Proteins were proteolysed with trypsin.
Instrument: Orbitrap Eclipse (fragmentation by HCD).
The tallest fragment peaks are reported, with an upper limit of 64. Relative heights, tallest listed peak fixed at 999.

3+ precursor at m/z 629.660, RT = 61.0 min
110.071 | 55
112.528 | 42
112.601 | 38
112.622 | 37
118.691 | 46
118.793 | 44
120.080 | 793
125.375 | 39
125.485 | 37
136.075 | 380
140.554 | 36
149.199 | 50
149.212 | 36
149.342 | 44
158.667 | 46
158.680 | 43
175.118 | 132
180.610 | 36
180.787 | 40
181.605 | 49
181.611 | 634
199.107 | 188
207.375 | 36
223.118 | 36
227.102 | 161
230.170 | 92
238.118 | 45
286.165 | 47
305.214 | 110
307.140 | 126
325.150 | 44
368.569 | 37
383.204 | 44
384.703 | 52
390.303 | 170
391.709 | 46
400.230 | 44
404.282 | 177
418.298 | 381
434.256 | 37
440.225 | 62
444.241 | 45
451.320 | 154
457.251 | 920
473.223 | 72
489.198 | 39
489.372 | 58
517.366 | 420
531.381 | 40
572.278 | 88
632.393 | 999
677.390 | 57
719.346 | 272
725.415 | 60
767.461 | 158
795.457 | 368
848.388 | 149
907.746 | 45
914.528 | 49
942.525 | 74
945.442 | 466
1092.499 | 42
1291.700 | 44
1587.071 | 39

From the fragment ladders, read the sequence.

The precursor's neutral mass is 1885.958 Da, given m/z 629.660 and charge 3+.

The y ions, taken from the C-terminus, build up from water plus a proton (19.018):
y1 175.118: +156.100 = R
y3 400.230: +225.112 = a gap, perhaps P + Q
y4 457.251: +57.021 = G
y5 572.278: +115.027 = D
y6 719.346: +147.068 = F
y7 848.388: +129.042 = E
y8 945.442: +97.054 = P
Delta (MH+ - last y): 941.52 = residues not identified by this step

b series, N-terminal residue first, counted from a proton (1.007):
b1 418.298: +417.291 = L/I with the terminal +304.21
b2 517.366: +99.068 = V
b3 632.393: +115.027 = D
b4 795.457: +163.064 = Y
b5 942.525: +147.068 = F

Together the steps give (+304.21)-LVDYFPEFDG[gap 225.112]R, with each open stretch written as its mass. Each L may be isoleucine.

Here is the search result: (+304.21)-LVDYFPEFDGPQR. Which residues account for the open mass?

225.112 = PQ (calculated 225.111)
The whole peptide comes to 1885.954 Da, against 1885.958 measured.

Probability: 99%
Assignments: {"120.080": "imm. F", "136.075": "imm. Y", "175.118": "y1", "199.107": "int. PE-CO", "227.102": "int. PE", "305.214": "whole tag", "383.204": "y3-NH3", "390.303": "a1", "400.230": "y3", "418.298": "b1", "440.225": "y4-NH3", "457.251": "y4", "473.223": "y8 2+", "489.198": "int. PEFD", "489.372": "a2", "517.366": "b2", "572.278": "y5", "632.393": "b3", "719.346": "y6", "767.461": "a4", "795.457": "b4", "848.388": "y7", "914.528": "a5", "942.525": "b5", "945.442": "y8"}